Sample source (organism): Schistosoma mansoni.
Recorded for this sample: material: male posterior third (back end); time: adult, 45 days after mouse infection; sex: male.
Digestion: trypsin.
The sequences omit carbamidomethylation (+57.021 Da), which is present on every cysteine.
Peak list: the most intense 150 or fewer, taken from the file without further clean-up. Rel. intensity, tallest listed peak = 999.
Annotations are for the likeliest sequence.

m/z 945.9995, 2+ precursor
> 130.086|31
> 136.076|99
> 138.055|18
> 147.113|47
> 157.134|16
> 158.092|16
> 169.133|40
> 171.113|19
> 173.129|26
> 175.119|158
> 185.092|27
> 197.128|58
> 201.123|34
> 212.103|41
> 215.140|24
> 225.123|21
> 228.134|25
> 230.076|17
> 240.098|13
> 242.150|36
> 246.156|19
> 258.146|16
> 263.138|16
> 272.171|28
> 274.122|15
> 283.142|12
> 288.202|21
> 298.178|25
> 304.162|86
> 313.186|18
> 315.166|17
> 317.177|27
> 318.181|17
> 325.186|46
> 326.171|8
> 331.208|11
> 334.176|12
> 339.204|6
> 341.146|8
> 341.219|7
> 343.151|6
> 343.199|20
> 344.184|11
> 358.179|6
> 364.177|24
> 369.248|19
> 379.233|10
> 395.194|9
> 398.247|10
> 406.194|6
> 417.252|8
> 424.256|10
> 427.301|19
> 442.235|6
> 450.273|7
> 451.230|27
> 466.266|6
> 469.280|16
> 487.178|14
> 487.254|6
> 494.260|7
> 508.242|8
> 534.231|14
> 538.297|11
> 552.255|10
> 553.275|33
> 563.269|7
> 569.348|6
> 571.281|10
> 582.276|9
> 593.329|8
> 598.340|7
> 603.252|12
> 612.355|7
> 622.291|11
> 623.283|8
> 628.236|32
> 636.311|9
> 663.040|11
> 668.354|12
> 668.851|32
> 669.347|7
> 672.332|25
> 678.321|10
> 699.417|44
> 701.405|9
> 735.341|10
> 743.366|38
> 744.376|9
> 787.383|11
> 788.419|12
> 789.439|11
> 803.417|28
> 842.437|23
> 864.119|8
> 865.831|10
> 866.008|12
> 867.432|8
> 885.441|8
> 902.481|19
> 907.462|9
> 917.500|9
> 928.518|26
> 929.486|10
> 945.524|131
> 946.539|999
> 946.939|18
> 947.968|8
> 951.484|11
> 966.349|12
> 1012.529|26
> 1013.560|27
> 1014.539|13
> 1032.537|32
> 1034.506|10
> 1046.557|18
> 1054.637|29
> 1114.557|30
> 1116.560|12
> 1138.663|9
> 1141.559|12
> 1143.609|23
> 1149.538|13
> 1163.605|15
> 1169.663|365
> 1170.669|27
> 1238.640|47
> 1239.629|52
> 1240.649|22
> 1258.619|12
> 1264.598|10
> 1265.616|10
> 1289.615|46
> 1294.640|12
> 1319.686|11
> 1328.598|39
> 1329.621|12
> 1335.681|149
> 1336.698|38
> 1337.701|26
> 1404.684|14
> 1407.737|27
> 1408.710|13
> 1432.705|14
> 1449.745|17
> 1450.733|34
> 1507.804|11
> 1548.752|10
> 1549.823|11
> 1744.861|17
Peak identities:
175.119,y1
304.162,y2
672.332,y6
743.366,y7
842.437,y8
1012.529,y10
1238.640,y12
1335.681,y13
668.354,y13++
1449.745,y14
242.150,b2
343.199,b3
158.092,y1-NH3
1432.705,y14-NH3
225.123,b2-NH3
325.186,b3-H2O
326.171,b3-NH3
424.256,b4-H2O
538.297,b5-H2O
1032.537,b10-NH3
228.134,internal VAG
315.166,internal TVN
341.219,internal GIVA
494.260,internal PPEGI
593.329,internal PPEGIV
744.376,y7 isotope
Matches:
- QLTVNPPEGIVAGPVDER: 99%
Modifications: none; Molecular formula: C82H135N23O28; Mass error: -0.1 ppm; Intensity explained: 19%; Bonds covered: 11 of 17; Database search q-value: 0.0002; From protein: Ubiquitin-conjugating enzyme E2 G2 (G4LWV8); Order not fixed by the main ion series: Q1-L2, P7-E8, G9-I10, G13-D16